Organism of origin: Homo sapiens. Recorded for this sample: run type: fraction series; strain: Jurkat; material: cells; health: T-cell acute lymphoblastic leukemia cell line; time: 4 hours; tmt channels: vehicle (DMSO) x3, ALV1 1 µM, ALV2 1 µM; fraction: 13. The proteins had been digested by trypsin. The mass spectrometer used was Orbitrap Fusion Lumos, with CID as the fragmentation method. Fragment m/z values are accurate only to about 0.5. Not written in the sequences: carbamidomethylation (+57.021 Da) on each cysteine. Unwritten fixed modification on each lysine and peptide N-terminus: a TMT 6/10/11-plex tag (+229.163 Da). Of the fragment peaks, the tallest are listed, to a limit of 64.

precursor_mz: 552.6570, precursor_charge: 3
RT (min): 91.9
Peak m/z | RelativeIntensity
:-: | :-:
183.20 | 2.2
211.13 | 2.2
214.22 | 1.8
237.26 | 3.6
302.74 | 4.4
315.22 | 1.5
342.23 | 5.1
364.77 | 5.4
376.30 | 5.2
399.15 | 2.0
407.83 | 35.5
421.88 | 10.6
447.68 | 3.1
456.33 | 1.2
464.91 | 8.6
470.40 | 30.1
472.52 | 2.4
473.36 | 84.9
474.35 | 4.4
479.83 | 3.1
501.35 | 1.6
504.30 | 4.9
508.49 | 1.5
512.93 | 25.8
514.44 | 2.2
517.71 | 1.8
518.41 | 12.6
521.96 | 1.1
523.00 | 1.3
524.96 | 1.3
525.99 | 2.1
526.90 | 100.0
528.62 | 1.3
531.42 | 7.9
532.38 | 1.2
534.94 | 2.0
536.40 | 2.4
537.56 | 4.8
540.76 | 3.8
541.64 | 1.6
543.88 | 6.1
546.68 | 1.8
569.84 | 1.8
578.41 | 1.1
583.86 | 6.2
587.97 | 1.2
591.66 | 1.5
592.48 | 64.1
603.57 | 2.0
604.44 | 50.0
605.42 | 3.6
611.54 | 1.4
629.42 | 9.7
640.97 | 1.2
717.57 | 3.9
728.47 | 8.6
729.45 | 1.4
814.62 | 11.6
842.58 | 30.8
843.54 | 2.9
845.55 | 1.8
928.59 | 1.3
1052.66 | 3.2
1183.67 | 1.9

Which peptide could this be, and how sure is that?
EAAQVNPIMPK, near certain

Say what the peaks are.
* 376.30 = y1
* 473.36 = y2
* 237.26 = y2²⁺
* 604.44 = y3
* 302.74 = y3²⁺
* 717.57 = y4
* 814.62 = y5
* 407.83 = y5²⁺
* 928.59 = y6
* 464.91 = y6²⁺
* 514.44 = y7²⁺
* 629.42 = b4
* 728.47 = b5
* 364.77 = b5²⁺
* 842.58 = b6
* 421.88 = b6²⁺
* 470.40 = b7²⁺
* 1052.66 = b8
* 526.90 = b8²⁺
* 1183.67 = b9
* 592.48 = b9²⁺
* 474.35 = y2 isotope
* 605.42 = y3 isotope
* 729.45 = b5 isotope
* 843.54 = b6 isotope

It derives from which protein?
Isoform 3 of Ligand-dependent corepressor (LCOR, Q96JN0-3), residues 1062 to 1072.

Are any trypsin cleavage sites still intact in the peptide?
No, none.

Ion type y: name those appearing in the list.
y1, y2, y3, y4, y5, y6 and y7.